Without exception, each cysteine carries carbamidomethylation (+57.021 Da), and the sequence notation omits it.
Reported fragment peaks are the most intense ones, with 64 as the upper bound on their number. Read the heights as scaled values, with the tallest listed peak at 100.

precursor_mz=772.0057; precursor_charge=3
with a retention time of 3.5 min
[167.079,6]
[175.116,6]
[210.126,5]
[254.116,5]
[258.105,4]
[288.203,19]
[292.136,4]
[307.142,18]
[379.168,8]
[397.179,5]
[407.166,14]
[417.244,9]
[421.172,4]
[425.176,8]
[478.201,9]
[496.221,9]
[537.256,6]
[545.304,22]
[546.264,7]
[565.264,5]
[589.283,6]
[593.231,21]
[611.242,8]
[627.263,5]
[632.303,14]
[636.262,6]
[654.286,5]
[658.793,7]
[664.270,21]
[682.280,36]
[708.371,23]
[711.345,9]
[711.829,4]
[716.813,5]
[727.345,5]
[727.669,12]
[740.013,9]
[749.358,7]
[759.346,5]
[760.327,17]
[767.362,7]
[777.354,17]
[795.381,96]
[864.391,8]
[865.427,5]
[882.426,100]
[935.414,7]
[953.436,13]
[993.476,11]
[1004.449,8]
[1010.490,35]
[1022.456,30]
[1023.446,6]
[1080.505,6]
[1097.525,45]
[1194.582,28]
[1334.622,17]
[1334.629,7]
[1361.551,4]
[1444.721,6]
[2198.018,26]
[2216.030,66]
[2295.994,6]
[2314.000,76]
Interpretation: ETGHADAISAS[+79.9663]PSQSSYQELR
ID confidence: 0.99
Could also be: none
Modified residues: phosphorylation on S11
Precursor error: +1.8 ppm
Share of listed intensity explained: 65%
Cleavages seen: 16 of 20
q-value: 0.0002
Order taken from the database: E1-H4
Fragment ions: 175.116 y1; 288.203 y2; 407.166 b4-H2O; 417.244 y3; 421.172 internal YQE; 425.176 b4; 478.201 b5-H2O; 496.221 b5; 545.304 y4; 589.283 y10-NH3^2; 593.231 b6-H2O; 611.242 b6; 632.303 y11-H3PO4^2; 654.286 a7; 664.270 b7-H2O; 682.280 b7; 708.371 y5; 711.345 y13-H3PO4^2; 716.813 y12^2; 760.327 y13^2; 777.354 b8-H2O; 864.391 b9-H2O; 882.426 y7; 935.414 b10-H2O; 953.436 b10; 993.476 y8-NH3; 1010.490 y8; 1022.456 b11-H3PO4; 1080.505 y9-NH3; 1097.525 y9; 1194.582 y10; 1334.622 b14-H3PO4; 1334.629 y12-H3PO4; 1361.551 y11; 2314.000 precursor

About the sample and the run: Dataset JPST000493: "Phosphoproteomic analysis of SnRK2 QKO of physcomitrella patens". Experimental condition: organism: Physcomitrella patens. Proteins were digested with trypsin. For these measurements the instrument was TripleTOF 5600.